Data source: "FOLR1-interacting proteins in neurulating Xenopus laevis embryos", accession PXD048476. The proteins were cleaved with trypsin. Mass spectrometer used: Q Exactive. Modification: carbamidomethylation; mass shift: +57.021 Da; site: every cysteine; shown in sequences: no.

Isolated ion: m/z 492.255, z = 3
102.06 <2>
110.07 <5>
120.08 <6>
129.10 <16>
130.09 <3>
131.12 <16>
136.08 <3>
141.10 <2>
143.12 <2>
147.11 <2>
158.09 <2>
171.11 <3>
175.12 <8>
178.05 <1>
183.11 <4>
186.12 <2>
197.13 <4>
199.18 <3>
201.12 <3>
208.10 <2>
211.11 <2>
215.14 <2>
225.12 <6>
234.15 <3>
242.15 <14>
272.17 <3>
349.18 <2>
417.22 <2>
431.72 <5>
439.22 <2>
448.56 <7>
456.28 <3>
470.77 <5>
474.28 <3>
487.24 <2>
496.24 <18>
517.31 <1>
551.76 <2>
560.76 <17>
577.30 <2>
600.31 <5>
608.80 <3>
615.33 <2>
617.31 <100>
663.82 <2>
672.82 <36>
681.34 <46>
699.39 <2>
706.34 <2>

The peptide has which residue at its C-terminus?
R = arginine.

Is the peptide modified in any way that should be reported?
No, none.

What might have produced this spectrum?
1) IQLEEREEVSSR	0.99

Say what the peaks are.
102.06 = imm. E | 158.09 = y1-NH3 | 175.12 = y1 | 225.12 = b2-NH3 | 242.15 = b2 | 349.18 = y3 | 431.72 = y7^2 | 487.24 = y8-H2O^2 | 496.24 = y8^2 | 551.76 = y9-H2O^2 | 560.76 = y9^2 | 577.30 = y5 | 608.80 = y10-NH3^2 | 617.31 = y10^2 | 672.82 = y11-NH3^2 | 681.34 = y11^2 | 706.34 = y6